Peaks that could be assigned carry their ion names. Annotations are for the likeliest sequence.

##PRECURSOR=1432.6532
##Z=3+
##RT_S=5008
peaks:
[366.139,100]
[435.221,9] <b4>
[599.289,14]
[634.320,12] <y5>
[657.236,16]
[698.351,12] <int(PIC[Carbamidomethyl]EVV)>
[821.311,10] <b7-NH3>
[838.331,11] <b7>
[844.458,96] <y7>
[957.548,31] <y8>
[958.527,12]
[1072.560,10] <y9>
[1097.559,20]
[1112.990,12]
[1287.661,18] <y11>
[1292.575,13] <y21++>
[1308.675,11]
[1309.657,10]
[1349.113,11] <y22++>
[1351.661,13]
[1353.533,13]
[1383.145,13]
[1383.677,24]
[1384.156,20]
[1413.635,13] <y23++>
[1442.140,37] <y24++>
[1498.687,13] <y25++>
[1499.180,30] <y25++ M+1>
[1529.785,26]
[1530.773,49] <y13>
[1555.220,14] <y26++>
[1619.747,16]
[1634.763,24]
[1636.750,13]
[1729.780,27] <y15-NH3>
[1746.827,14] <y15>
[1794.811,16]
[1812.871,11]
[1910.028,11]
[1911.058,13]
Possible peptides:
1) AVYTC[Carbamidomethyl]NEGYQLLGEINYREC[Carbamidomethyl]DTDGWTNDIPIC[Carbamidomethyl]EVVK at M+1, probability 0.50
2) AVYTC[Carbamidomethyl]NEGYQ[Deamidated]LLGEINYREC[Carbamidomethyl]DTDGWTNDIPIC[Carbamidomethyl]EVVK, probability 0.40
Deamidation and a 13C precursor both add about 1 Da.
Species: Homo sapiens
Observed mass: 4294.938 Da (M+1 peak)

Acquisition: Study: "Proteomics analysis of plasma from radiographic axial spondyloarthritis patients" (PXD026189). Organism(s): Homo sapiens. Sample conditions: material: depleted plasma; treatment: adalimumab; clinical group: axial spondyloarthritis, non-responder. Peptides were generated by digestion with trypsin. Acquisition instrument: Q Exactive HF.